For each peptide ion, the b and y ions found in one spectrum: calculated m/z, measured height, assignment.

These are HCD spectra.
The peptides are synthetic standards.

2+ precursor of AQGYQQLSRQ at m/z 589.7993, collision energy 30
(147.076 8) "y1"
(200.103 47) "b2"
(257.124 22) "b3"
(303.178 8) "y2"
(380.209 3) "y6^2"
(390.210 30) "y3"
(420.188 4) "b4"
(461.741 5) "y7^2"
(503.294 26) "y4"
(554.281 6) "y9^2"
(631.352 28) "y5"
(759.411 41) "y6"
(922.474 13) "y7"
(979.496 100) "y8"
(1032.522 5) "b9"

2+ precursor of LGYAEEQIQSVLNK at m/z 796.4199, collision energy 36
(147.113 27) "y1"
(171.113 20) "b2"
(261.156 100) "y2"
(334.176 72) "b3"
(374.240 89) "y3"
(405.213 17) "b4"
(473.308 33) "y4"
(534.256 8) "b5"
(560.340 72) "y5"
(663.298 7) "b6"
(688.399 50) "y6"
(791.357 15) "b7"
(801.483 39) "y7"
(904.441 6) "b8"
(929.541 24) "y8"
(1058.584 31) "y9"
(1187.627 24) "y10"
(1258.664 18) "y11"
(1478.749 3) "y13"

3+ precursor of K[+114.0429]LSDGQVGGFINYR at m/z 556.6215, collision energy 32
(175.119 5) "y1"
(283.158 1) "y4^2"
(308.158 1) "b5^2"
(338.182 5) "y2"
(356.229 10) "b2"
(356.692 4) "y5^2"
(372.188 3) "b6^2"
(443.261 3) "b3"
(452.225 27) "y3"
(558.288 5) "b4"
(565.309 32) "y4"
(615.310 8) "b5"
(712.378 12) "y5"
(743.368 54) "b6"
(769.399 33) "y6"
(826.421 100) "y7"
(842.437 4) "b7"
(925.489 15) "y8"
(956.480 4) "b9"

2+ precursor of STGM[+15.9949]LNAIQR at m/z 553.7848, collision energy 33
(175.119 26) "y1"
(189.087 20) "b2"
(246.108 15) "b3"
(303.178 34) "y2"
(393.144 17) "b4"
(416.262 30) "y3"
(431.234 8) "y7^2"
(459.745 4) "y8^2"
(487.299 44) "y4"
(506.228 2) "b5"
(510.269 5) "y9^2"
(601.342 99) "y5"
(691.308 2) "b7"
(714.426 100) "y6"
(861.461 13) "y7"
(918.483 48) "y8"